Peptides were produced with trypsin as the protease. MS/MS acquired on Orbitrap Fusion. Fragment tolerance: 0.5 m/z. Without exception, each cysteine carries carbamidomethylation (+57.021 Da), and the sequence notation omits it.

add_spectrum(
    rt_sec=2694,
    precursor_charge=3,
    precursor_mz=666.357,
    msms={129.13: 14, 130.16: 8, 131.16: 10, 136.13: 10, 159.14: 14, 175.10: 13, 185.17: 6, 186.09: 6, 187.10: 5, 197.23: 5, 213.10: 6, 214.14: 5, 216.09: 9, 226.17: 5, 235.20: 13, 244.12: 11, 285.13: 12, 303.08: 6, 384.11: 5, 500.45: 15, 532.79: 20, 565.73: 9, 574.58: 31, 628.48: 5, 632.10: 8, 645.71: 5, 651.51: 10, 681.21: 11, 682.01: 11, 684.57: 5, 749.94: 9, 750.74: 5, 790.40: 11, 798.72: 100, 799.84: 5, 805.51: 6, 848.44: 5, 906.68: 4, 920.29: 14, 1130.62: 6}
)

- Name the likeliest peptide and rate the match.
    SAGSVPHVDGLTRPTYALR [very high, 99%]

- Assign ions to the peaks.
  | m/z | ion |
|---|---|
| 175.10 | y1 |
| 574.58 | y10²⁺ |
| 632.10 | y11²⁺ |
| 681.21 | y12²⁺ |
| 749.94 | y13²⁺ |
| 500.45 | y13³⁺ |
| 798.72 | y14²⁺ |
| 532.79 | y14³⁺ |
| 848.44 | y15²⁺ |
| 920.29 | y17²⁺ |
| 159.14 | b2 |
| 216.09 | b3 |
| 303.08 | b4 |
| 1130.62 | y10-NH3 |
| 285.13 | b4-H2O |
| 384.11 | b5-H2O |
| 131.16 | a2 |
| 136.13 | imm. Y |

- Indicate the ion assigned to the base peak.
  You are looking at y14²⁺ at m/z 798.72, which corresponds to the last 14 residues (PHVDGLTRPTYALR), charge 2+.

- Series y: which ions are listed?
  y1, y10, y11, y12, y13, y14, y15 and y17.